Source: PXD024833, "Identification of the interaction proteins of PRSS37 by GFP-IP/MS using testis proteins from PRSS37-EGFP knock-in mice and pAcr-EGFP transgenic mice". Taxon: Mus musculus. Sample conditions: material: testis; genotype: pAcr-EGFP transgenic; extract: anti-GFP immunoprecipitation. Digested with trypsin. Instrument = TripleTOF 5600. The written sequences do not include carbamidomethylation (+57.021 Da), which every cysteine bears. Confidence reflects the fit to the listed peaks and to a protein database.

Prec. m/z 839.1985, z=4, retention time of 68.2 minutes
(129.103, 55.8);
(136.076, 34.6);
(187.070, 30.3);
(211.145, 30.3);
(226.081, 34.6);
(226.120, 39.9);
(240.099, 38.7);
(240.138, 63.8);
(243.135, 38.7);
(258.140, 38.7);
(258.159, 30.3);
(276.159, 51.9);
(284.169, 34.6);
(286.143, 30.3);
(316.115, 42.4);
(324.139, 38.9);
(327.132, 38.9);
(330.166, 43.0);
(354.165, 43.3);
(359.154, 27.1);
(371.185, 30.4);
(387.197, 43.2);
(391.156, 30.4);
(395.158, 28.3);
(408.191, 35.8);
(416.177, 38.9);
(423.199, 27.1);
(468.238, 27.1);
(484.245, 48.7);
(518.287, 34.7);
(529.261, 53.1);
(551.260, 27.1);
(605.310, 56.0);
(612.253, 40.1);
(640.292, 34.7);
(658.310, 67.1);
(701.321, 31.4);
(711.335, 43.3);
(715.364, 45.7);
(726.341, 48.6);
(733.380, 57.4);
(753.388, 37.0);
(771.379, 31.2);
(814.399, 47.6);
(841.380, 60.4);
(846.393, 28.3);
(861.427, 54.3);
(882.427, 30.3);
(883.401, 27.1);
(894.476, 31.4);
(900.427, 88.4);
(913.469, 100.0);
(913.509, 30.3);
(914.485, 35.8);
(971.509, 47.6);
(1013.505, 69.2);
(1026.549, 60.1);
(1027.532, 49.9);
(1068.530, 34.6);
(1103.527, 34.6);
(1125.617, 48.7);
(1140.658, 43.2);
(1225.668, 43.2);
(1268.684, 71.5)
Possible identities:
  DKGDLELEIIVLNDRVTDLVNQQQSLEEK 0.90
Mods: none | Molecular formula: C143H241N39O53 | Explained intensity: 38% | Cleavages seen: 13 of 28 | From protein: Outer dense fiber protein 2 (Odf2, A3KGV1) | Neutral mass: 3352.765 Da
Fragment annotation:
(129.103, 55.8) y1-H2O;
(136.076, 34.6) unknown;
(187.070, 30.3) unknown;
(211.145, 30.3) unknown;
(226.081, 34.6) unknown;
(226.120, 39.9) b2-H2O;
(240.099, 38.7) unknown;
(240.138, 63.8) unknown;
(243.135, 38.7) unknown;
(258.140, 38.7) y2-H2O;
(258.159, 30.3) unknown;
(276.159, 51.9) y2;
(284.169, 34.6) unknown;
(286.143, 30.3) unknown;
(316.115, 42.4) unknown;
(324.139, 38.9) unknown;
(327.132, 38.9) unknown;
(330.166, 43.0) internal TDL;
(354.165, 43.3) unknown;
(359.154, 27.1) unknown;
(371.185, 30.4) unknown;
(387.197, 43.2) unknown;
(391.156, 30.4) unknown;
(395.158, 28.3) unknown;
(408.191, 35.8) unknown;
(416.177, 38.9) b4;
(423.199, 27.1) unknown;
(468.238, 27.1) unknown;
(484.245, 48.7) unknown;
(518.287, 34.7) y4;
(529.261, 53.1) b5;
(551.260, 27.1) unknown;
(605.310, 56.0) y5;
(612.253, 40.1) unknown;
(640.292, 34.7) b6-H2O;
(658.310, 67.1) b6;
(701.321, 31.4) unknown;
(711.335, 43.3) unknown;
(715.364, 45.7) y6-H2O;
(726.341, 48.6) unknown;
(733.380, 57.4) y6;
(753.388, 37.0) b7-H2O;
(771.379, 31.2) b7;
(814.399, 47.6) unknown;
(841.380, 60.4) unknown;
(846.393, 28.3) unknown;
(861.427, 54.3) y7;
(882.427, 30.3) b8-H2O;
(883.401, 27.1) b8-NH3;
(894.476, 31.4) unknown;
(900.427, 88.4) b8;
(913.469, 100.0) unknown;
(913.509, 30.3) unknown;
(914.485, 35.8) unknown;
(971.509, 47.6) unknown;
(1013.505, 69.2) b9;
(1026.549, 60.1) unknown;
(1027.532, 49.9) unknown;
(1068.530, 34.6) unknown;
(1103.527, 34.6) y9;
(1125.617, 48.7) unknown;
(1140.658, 43.2) unknown;
(1225.668, 43.2) b11;
(1268.684, 71.5) unknown